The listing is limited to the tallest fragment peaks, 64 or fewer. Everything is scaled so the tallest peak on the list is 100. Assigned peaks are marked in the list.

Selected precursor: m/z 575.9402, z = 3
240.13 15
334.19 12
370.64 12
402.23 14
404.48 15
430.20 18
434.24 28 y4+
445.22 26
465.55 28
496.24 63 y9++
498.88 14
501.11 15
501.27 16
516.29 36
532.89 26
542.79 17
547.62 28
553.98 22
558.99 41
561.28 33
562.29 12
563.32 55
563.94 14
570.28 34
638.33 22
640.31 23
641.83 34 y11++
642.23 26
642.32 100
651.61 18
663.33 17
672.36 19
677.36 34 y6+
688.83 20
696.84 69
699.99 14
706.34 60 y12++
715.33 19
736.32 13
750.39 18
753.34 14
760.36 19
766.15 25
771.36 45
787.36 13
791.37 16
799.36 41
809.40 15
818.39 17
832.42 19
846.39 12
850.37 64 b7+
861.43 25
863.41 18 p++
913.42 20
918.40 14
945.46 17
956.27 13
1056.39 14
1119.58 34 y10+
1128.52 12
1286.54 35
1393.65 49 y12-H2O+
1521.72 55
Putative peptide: NAEQ[Deamidated]YKDQADKASTR (confidence 55%); alternatively NAEQYKDQADKASTR with an M+1 precursor (confidence 10%); alternatively N[Deamidated]AEQYKDQADKASTR (confidence 10%); alternatively NAEQYKDQ[Deamidated]ADKASTR (confidence 5%); alternatively another sequence or form (confidence 20%)
Protein match: Myosin-9 (MYH9, P35579)

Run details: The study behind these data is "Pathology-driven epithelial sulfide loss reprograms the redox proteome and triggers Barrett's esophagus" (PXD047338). Species sampled: Homo sapiens. Proteolysis was carried out with trypsin. The measurements were made on timsTOF Pro 2.